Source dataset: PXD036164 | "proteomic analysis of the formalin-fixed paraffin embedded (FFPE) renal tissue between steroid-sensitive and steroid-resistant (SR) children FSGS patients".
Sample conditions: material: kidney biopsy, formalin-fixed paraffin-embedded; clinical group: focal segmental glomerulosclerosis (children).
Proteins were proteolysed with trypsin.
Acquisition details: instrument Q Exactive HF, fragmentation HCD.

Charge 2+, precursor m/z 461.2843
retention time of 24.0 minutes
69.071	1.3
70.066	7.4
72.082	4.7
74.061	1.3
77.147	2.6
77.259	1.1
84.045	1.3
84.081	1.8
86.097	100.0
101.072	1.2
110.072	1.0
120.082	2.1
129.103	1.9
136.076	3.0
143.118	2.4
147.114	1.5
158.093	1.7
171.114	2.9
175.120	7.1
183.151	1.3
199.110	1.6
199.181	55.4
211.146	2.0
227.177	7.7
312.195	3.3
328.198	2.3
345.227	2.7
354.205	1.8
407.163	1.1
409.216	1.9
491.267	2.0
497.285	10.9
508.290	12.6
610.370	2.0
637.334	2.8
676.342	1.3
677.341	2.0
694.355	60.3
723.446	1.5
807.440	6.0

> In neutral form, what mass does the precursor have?
The neutral mass is 920.554 Da, from (m/z − 1.00728) × 2.

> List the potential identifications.
TPLLPGAPR
Reliability: 95%

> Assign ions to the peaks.
70.07: P immonium, 74.06: a1+, 86.10: L/I immonium, 158.09: y1-NH3+, 171.11: a2+, 175.12: y1+, 183.15: internal PL-CO, 199.11: b2+, 211.15: internal PL, 312.20: b3+, 497.29: y5+, 610.37: y6+, 723.45: y7+
Likely interfering peptide: LIGEYGLR, 2+, precursor 460.77. Ions: 227.18: b2+, 345.23: y3+, 508.29: y4+, 637.33: y5+, 694.36: y6+, 807.44: y7+